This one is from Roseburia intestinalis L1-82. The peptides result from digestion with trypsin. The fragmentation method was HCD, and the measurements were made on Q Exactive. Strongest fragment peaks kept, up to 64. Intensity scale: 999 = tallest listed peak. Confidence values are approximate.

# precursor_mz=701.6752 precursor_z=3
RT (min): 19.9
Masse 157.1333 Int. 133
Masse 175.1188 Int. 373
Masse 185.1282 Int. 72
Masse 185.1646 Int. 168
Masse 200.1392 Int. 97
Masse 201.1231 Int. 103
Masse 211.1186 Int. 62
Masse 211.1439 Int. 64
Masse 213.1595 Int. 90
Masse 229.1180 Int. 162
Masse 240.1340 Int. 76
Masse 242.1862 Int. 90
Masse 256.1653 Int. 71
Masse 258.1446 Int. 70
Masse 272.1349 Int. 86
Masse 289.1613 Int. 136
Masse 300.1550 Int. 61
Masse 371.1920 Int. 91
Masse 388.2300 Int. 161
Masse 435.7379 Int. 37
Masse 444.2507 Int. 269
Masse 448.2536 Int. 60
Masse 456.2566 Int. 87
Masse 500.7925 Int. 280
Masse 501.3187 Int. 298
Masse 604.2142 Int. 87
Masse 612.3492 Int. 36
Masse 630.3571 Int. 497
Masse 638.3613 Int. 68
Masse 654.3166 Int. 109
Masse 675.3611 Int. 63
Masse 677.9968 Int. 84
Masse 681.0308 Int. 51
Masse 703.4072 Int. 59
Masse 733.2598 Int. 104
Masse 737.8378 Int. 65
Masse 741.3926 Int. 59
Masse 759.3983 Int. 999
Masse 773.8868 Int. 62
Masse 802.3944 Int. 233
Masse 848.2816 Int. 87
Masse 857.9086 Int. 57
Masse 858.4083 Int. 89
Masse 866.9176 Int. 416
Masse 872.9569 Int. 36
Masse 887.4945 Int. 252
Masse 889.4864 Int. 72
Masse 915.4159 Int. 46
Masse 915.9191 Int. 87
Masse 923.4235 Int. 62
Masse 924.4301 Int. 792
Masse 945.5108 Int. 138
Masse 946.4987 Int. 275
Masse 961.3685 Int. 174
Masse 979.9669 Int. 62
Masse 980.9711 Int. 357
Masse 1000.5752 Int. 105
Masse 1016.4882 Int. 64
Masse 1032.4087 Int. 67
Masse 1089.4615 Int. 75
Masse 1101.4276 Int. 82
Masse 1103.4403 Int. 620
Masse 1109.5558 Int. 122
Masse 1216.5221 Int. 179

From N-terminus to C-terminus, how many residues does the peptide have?
18 residues long.

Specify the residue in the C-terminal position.
Arginine (R).

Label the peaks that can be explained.
mz,ion
157.1333,internal AI-CO
175.1188,y1+
185.1282,internal AI
185.1646,internal LV-CO
201.1231,internal ID-CO
213.1595,internal LV
229.1180,internal ID
240.1340,internal KE-H2O
242.1862,internal IK
256.1653,b3+
258.1446,internal KE
272.1349,y2-NH3+
289.1613,y2+
300.1550,internal AID
371.1920,b4+
388.2300,y3+
435.7379,y7-NH3++
444.2507,y7++
500.7925,y8++
501.3187,y4+
612.3492,y5-H2O+
630.3571,y5+
654.3166,y16+++
677.9968,y17+++
741.3926,y6-H2O+
759.3983,y6+
773.8868,y12++
802.3944,y13++
857.9086,y14-H2O++
858.4083,y14-H2O++ isotope
866.9176,y14++
887.4945,y7+
915.9191,y15-NH3++
924.4301,y15++
980.9711,y16++
1000.5752,y8+
1016.4882,y17++
1103.4403,b10+
1216.5221,b11+

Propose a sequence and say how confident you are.
AAIDEGC(cam)RDDIKEELVNR
Match probability: 0.99
Close rivals: none close